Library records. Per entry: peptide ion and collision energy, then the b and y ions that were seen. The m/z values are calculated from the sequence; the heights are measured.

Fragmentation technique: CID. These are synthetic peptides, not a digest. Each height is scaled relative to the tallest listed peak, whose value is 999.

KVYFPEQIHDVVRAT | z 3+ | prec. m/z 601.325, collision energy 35
196.121 1 b3++
228.171 32 b2
273.174 1 y5++
318.181 3 b5++
347.204 42 y3
382.703 6 b6++
391.234 32 b3
399.217 147 y7++
446.272 59 y4
455.759 16 y8++
503.274 11 b8++
519.788 51 y9++
538.302 131 b4
545.341 106 y5
571.803 90 b9++
584.309 59 y10++
629.317 72 b10++
632.836 558 y11++
635.355 4 b5
660.367 219 y6
678.851 19 b11++
728.385 57 b12++
764.398 41 b6
787.902 783 y13++
797.426 191 y7
806.436 15 b13++
837.436 999 y14++
892.456 43 b7
910.510 47 y8
1005.540 79 b8
1038.569 17 y9
1167.612 7 y10
1264.664 61 y11
1411.733 6 y12

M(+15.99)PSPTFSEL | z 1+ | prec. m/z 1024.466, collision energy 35
332.127 19 b3
348.177 10 y3
429.180 18 b4
495.245 53 y4
530.228 106 b5
596.293 24 y5
677.296 222 b6
693.345 999 y6
764.328 128 b7
780.377 538 y7
877.430 55 y8
893.371 422 b8

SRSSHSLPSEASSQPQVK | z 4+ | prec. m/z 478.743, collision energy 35
147.113 8 y1
166.090 1 b3++
236.150 26 y4++
244.140 8 b2
246.181 5 y2
252.465 1 b7+++
278.135 4 b5++
300.179 8 y5++
331.172 5 b3
343.695 26 y6++
356.840 12 b10+++
374.240 8 y3
378.193 23 b7++
380.520 55 b11+++
387.211 31 y7++
409.530 74 b12+++
418.204 9 b4
422.730 37 y8++
426.720 75 b8++
438.541 33 b13+++
470.236 999 b9++
471.293 223 y4
481.227 2 b14+++
487.251 9 y9++
498.923 9 y14+++
513.578 8 b15+++
530.767 8 y10++
534.757 75 b10++
555.263 4 b5
556.264 20 b16+++
556.944 40 y16+++
570.276 150 b11++
579.293 14 y11++
589.287 91 b17+++
599.351 38 y5
613.792 71 b12++
635.836 10 y12++
642.295 3 b6
657.308 21 b13++
679.352 3 y13++
686.383 32 y6
721.337 31 b14++
755.379 7 b7
773.415 18 y7
791.397 1 y15++
834.913 1 y16++
844.452 2 y8
852.432 1 b8
912.964 1 y17++
1139.544 1 b11

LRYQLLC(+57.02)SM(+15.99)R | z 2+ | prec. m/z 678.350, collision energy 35
270.192 407 b2
322.154 55 y2
341.654 31 y5++
394.245 25 b6++
398.196 96 y6++
409.186 150 y3
433.256 137 b3
462.225 37 y7++
474.260 100 b7++
543.757 253 y8++
561.314 454 b4
569.217 437 y4
591.294 275 b9++
621.808 235 y9++
674.398 12 b5
682.301 59 y5
787.482 999 b6
795.385 561 y6
923.444 300 y7
947.513 595 b7
1034.545 290 b8
1086.507 879 y8
1181.581 472 b9

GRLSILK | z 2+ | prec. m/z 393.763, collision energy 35
147.113 200 y1
207.627 2 b4++
214.130 15 b2
230.660 1 y4++
260.197 101 y2
264.169 4 b5++
287.202 2 y5++
320.711 7 b6++
327.214 7 b3
365.253 2 y6++
373.281 10 y3
414.246 28 b4
460.313 14 y4
527.330 416 b5
573.397 94 y5
640.414 999 b6

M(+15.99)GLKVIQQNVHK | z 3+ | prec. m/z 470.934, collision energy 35
147.113 106 y1
192.124 7 y3++
205.064 70 b2
249.145 28 y4++
273.159 19 b5++
284.172 127 y2
313.174 45 y5++
318.148 117 b3
329.701 73 b6++
377.204 103 y6++
383.240 173 y3
393.731 279 b7++
433.746 248 y7++
446.243 132 b4
457.760 163 b8++
483.280 418 y8++
497.283 293 y4
514.781 128 b9++
545.312 255 b5
547.327 414 y9++
564.316 138 b10++
603.870 258 y10++
625.342 532 y5
632.380 999 y11++
632.845 999 b11++
658.396 202 b6
753.400 172 y6
786.454 111 b7
866.484 20 y7
914.513 10 b8
965.553 20 y8
1028.556 9 b9
1093.648 3 y9
1127.624 51 b10

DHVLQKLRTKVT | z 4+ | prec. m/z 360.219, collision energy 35
110.071 6 immonium H
120.066 79 y1
174.118 1 y3++
202.131 1 y5+++
219.134 45 y2
224.642 1 y4++
233.126 2 b4++
241.138 3 b6+++
253.093 196 b2
282.524 6 y7+++
297.156 10 b5++
302.692 8 y5++
325.210 23 y8+++
330.866 25 b8+++
347.229 188 y3
359.235 1 y6++
362.905 9 y9+++
395.927 409 y10+++
407.247 74 b10+++
417.745 8 b7++
423.282 285 y7++
440.270 999 b11+++
441.614 110 y11+++
448.277 40 y4
465.246 85 b4
487.311 78 y8++
495.796 2 b8++
543.853 47 y9++
546.320 7 b9++
593.304 38 b5
593.388 38 y10++
604.378 3 y5
610.367 68 b10++
717.462 6 y6
721.399 3 b6
834.483 1 b7

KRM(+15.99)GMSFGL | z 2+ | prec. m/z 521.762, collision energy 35
189.123 318 y2
245.134 28 b4++
285.203 304 b2
310.654 77 b5++
336.192 288 y3
354.170 76 b6++
423.224 136 y4
427.704 999 b7++
432.239 78 b3
456.215 851 b8++
489.260 254 b4
554.264 7 y5
611.286 6 y6
620.301 473 b5
707.333 196 b6
758.321 233 y7
854.401 290 b7
911.423 111 b8
914.422 300 y8